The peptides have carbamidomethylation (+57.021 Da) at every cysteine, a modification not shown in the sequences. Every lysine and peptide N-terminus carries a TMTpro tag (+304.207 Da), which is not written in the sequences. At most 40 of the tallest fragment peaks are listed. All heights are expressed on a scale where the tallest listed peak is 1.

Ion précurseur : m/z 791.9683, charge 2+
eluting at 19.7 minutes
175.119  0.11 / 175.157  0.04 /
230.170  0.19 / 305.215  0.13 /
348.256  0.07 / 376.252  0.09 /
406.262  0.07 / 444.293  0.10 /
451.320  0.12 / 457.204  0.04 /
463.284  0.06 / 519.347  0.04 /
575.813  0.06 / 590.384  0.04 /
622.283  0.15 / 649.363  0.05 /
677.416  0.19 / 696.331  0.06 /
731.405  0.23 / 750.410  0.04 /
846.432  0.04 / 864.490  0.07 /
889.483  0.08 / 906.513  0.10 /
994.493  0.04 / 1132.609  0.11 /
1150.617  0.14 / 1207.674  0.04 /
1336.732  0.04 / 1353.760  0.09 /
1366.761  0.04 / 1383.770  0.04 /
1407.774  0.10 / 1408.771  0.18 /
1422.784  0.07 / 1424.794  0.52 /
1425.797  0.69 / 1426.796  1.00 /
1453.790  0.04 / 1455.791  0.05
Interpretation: ASWTRPEK
Conf.: 0.99
Mods: only the fixed ones
Formula: C59[13C]14H117N15[15N]4O19
Theoretical neutral mass: 1581.9124 Da
Share of listed intensity explained: 20%
Backbone bonds with an ion: 6 of 7
Taxon: Rattus norvegicus
Observed mass: 1581.922 Da
Residues the ladder does not order: P6-E7
Peak labels: {"tag ion": 305.215, "a1": 348.256, "b1": 376.252, "y1": 451.320, "b2": 463.284, "b3": 649.363, "y3": 677.416, "b4": 750.410, "b5-NH3": 889.483, "b5": 906.513, "b7": 1132.609, "y7": 1207.674}

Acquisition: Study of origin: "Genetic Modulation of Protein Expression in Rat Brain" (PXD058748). The sample comes from Rattus norvegicus. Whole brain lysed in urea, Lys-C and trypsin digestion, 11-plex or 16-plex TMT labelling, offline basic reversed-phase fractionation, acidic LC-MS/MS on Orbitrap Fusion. Sample details: material: whole brain. The digesting enzyme was trypsin. Spectra were acquired by HCD fragmentation; the instrument was Orbitrap Fusion.